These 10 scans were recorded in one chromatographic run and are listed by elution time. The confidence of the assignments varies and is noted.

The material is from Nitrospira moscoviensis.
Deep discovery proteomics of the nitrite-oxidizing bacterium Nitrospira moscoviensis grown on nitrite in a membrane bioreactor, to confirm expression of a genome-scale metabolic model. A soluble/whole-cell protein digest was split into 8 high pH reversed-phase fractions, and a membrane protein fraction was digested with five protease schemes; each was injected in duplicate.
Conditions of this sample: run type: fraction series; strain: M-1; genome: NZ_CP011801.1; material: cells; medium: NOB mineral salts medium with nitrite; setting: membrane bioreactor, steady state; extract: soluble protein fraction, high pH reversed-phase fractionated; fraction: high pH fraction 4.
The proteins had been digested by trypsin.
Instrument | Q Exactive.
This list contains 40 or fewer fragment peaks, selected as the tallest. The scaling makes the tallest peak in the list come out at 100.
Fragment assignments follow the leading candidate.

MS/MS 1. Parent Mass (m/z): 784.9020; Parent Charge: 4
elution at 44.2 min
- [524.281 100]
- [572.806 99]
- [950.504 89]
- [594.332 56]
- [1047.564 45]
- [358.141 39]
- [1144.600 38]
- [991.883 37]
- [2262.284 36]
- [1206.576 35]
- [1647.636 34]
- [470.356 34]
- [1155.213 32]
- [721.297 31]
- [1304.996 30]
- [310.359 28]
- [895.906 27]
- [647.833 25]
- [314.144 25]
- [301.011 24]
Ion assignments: 594.332 y5, 950.504 y9, 1047.564 y10 +P, 524.281 y10++, 1144.600 y11 +P, 572.806 y11++
Proposed peptides: {"QRAPAVATEDTKAPASPMPAPPPASTPPPQR selected as M+2": "tentative"}

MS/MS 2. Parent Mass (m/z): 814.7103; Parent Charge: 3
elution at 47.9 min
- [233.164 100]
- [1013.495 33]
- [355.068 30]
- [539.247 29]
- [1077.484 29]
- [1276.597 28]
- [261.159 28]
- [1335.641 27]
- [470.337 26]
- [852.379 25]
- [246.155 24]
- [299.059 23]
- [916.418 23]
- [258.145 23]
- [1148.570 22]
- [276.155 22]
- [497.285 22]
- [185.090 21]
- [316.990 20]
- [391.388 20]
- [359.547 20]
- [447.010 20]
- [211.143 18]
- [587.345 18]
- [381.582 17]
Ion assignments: 276.155 y2 +EK, 852.379 y7, 1077.484 y10 +PGA, 539.247 y10++, 261.159 b2 +IF, 1148.570 b10, 1276.597 b11 +Q, 258.145 y2-H2O, 1013.495 y10-CH4SO, 233.164 a2, 185.090 int(SP)
Proposed peptides: {"IFDTTLRDGEQSPGASM[Oxidation]NVEEK selected as M+2": "good"}
Elemental formula: C101H162N28O40S | Theoretical neutral mass: 2439.1224 Da | Species: Nitrospira moscoviensis

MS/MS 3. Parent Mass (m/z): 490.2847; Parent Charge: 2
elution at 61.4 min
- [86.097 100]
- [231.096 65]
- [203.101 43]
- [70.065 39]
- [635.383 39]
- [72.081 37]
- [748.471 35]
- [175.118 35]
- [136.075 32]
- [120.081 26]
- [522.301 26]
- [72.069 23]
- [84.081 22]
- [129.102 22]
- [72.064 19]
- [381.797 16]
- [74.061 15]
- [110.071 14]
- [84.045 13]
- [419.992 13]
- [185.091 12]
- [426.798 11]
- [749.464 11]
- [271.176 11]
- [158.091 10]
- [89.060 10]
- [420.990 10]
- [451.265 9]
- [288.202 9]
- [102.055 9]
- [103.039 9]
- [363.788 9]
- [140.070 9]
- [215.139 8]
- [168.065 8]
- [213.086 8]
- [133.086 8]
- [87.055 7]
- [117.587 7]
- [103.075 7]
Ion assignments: 175.118 y1 +R, 288.202 y2 +L, 451.265 y3 +Y, 522.301 y4 +A, 635.383 y5 +L, 748.471 y6 +I, 231.096 b2 +TE, 158.091 y1-NH3, 271.176 y2-NH3, 213.086 b2-H2O, 74.061 a1, 203.101 a2, 84.045 imm(E-H2O), 86.097 imm(L/I), 102.055 imm(E), 136.075 imm(Y)
Proposed peptides: {"TEILAYLR selected as M+1": "firm"}
Elemental formula: C45H75N11O13 | Theoretical neutral mass: 977.5546 Da | Species: Nitrospira moscoviensis

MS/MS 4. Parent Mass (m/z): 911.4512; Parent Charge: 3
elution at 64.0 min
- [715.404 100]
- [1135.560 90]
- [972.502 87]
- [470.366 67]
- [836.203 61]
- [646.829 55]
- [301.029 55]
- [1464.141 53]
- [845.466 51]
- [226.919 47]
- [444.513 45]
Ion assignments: 715.404 y7, 972.502 y9 +QE, 1135.560 b11
Proposed peptides: {"LPSGQLVHSSESSTSVYQEGAAVELR selected as M+1": "tentative"}

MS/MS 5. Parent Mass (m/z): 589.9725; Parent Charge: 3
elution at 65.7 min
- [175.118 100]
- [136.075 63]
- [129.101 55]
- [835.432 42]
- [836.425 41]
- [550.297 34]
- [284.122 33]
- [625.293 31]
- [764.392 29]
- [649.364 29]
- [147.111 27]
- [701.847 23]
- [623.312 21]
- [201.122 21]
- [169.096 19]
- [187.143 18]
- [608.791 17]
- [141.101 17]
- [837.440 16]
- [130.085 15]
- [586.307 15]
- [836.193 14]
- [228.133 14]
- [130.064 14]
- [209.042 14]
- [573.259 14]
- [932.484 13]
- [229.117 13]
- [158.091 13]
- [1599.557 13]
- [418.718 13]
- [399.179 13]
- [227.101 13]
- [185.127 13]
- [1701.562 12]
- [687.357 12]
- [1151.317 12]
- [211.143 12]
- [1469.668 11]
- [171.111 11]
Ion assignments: 175.118 y1 +R, 550.297 y4 +FVE, 649.364 y5 +V, 764.392 y6 +D, 625.293 b6, 835.432 b8 +PL, 932.484 b9 +P, 158.091 y1-NH3, 284.122 int(PAD)
Proposed peptides: {"TSDLHAPLPADVFVER selected as M+1": "good"}
Elemental formula: C79H123N21O25 | Theoretical neutral mass: 1765.8999 Da | Species: Nitrospira moscoviensis

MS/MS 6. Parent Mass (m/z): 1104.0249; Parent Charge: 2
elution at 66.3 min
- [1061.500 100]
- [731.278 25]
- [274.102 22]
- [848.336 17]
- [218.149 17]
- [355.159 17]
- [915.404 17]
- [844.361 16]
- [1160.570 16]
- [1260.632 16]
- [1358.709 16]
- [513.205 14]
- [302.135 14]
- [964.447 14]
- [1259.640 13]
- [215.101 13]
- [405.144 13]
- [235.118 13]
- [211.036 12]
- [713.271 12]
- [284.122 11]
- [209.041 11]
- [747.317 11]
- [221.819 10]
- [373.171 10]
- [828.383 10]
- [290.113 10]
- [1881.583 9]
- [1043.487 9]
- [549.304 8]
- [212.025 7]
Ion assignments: 218.149 y2 +AK, 549.304 y5 +SMI, 964.447 y8 +HYD, 1061.500 y9 +P, 1160.570 y10 +V, 1259.640 y11 +V, 1358.709 y12 +V, 215.101 b2 +VD, 302.135 b3 +S, 373.171 b4 +A, 848.336 b9, 1043.487 y9-H2O, 284.122 b3-H2O, 355.159 b4-H2O, 235.118 int(PH), 274.102 int(DSA), 290.113 int(SAM), 405.144 int(DSAM), 513.205 int(PHYD), 731.278 int(PHYDSM)
Proposed peptides: {"VDSAMESGAVVVPHYDSMIAK selected as M+1": "firm"}
Elemental formula: C95H152N24O32S2 | Theoretical neutral mass: 2205.0446 Da | Species: Nitrospira moscoviensis

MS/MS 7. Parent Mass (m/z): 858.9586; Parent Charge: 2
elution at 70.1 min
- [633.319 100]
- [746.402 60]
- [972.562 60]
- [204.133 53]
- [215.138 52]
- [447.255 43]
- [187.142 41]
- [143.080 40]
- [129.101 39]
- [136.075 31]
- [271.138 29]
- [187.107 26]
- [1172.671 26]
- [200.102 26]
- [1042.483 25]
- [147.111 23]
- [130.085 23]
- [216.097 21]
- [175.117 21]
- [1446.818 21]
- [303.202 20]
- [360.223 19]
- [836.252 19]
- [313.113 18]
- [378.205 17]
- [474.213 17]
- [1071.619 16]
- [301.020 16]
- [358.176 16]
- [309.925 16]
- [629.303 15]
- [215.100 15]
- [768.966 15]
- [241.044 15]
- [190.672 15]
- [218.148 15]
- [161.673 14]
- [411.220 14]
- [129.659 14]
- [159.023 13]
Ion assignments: 147.111 y1 +K, 204.133 y2 +G, 303.202 y3 +V, 360.223 y4 +G, 447.255 y5 +S, 633.319 y7 +GE, 746.402 y8 +L, 972.562 y10 +LL, 1071.619 y11 +V, 1172.671 y12 +T, 143.080 b2 +AA, 271.138 b3 +Q, 358.176 b4 +S, 129.101 y1-H2O, 130.085 y1-NH3, 187.107 y2-NH3, 200.102 int(AQ), 216.097 int(QS)
Proposed peptides: {"AAQSDATVLLLGESGVGK selected as M+1": "firm"}
Elemental formula: C73H126N20O27 | Theoretical neutral mass: 1714.9101 Da | Species: Nitrospira moscoviensis

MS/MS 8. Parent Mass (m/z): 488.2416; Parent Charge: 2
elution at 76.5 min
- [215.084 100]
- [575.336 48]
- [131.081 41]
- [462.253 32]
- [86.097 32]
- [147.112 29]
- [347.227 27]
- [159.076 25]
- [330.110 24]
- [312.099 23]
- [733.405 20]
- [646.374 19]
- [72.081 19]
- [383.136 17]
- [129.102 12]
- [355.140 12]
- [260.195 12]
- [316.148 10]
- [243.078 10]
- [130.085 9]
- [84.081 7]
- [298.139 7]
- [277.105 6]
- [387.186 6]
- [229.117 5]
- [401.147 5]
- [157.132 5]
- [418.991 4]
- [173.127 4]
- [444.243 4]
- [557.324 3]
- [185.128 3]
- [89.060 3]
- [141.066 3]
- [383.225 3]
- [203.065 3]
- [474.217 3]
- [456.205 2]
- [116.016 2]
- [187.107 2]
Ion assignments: 147.112 y1 +K, 260.195 y2 +L, 347.227 y3 +S, 462.253 y4 +D, 575.336 y5 +L, 646.374 y6 +A, 733.405 y7 +S, 243.078 b2 +C[Pyro-carbamidomethyl]V, 330.110 b3 +S, 401.147 b4 +A, 129.102 y1-H2O, 130.085 y1-NH3, 444.243 y4-H2O, 557.324 y5-H2O, 312.099 b3-H2O, 383.136 b4-H2O, 116.016 a1, 215.084 a2, 131.081 int(SA-CO), 141.066 int(SA-H2O), 157.132 int(AL-CO), 159.076 int(SA), 185.128 int(AL), 187.107 int(VS), 203.065 int(DS), 229.117 int(LD), 298.139 int(LDS-H2O), 316.148 int(LDS), 387.186 int(SALD), 72.081 imm(V), 84.081 imm(K-NH3), 86.097 imm(L/I)
Proposed peptides: {"C[Pyro-carbamidomethyl]VSALDSLK": "fair"}

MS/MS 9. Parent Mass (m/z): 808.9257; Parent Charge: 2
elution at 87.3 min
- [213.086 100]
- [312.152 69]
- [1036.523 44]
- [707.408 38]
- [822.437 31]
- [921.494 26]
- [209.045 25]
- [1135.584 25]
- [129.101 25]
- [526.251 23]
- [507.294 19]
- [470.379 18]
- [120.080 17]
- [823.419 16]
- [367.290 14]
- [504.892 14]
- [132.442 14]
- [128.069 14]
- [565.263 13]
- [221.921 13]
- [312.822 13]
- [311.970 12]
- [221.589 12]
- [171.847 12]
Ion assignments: 507.294 y5, 707.408 y7 +SI, 822.437 y8 +N[Deamidated], 921.494 y9 +V, 1036.523 y10 +D, 1135.584 y11 +V, 129.101 y1-H2O, 312.152 int(PDV), 526.251 int(PDVVD), 120.080 imm(F)
Proposed peptides: {"GLPDVVDVN[Deamidated]SIGGFVK": "good"}
Elemental formula: C73H117N17O24 | Theoretical neutral mass: 1615.8457 Da | Species: Nitrospira moscoviensis

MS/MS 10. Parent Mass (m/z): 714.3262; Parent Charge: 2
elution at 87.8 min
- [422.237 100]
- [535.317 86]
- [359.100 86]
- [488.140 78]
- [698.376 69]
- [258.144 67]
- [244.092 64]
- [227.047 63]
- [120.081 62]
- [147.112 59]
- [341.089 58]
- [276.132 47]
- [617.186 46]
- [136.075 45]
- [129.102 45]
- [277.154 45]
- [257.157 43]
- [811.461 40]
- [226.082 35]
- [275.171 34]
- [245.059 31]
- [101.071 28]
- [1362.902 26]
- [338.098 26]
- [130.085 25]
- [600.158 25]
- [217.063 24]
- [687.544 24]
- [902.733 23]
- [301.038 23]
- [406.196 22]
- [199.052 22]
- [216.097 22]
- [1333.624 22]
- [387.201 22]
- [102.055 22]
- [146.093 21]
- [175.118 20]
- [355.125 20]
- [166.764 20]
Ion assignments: 147.112 y1 +K, 275.171 y2 +Q, 422.237 y3 +F, 535.317 y4 +L, 698.376 y5 +Y, 811.461 y6 +L, 245.059 b2 +C[Pyro-carbamidomethyl]T, 359.100 b3 +N, 488.140 b4 +E, 617.186 b5 +E, 129.102 y1-H2O, 130.085 y1-NH3, 257.157 y2-H2O, 258.144 y2-NH3, 227.047 b2-H2O, 341.089 b3-H2O, 600.158 b5-NH3, 217.063 a2, 216.097 int(TN), 226.082 int(NE-H2O), 244.092 int(NE), 276.132 int(FQ), 277.154 int(LY), 406.196 int(ELY), 101.071 imm(Q), 102.055 imm(E), 120.081 imm(F), 136.075 imm(Y)
Proposed peptides: {"C[Pyro-carbamidomethyl]TNEELYLFQK": "fair"}